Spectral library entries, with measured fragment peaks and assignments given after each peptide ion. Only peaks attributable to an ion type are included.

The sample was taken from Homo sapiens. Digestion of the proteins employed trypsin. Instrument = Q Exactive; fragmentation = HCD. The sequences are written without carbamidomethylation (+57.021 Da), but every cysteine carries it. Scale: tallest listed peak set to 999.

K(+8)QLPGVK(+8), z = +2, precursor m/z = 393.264
137.1164 = 999 y1-H2O
408.2695 = 866 y4
155.1267 = 525 y1
254.1498 = 340 int PGV
521.3532 = 108 y5
649.4078 = 81 y6
632.3879 = 66 y6-NH3
Match confidence: 99%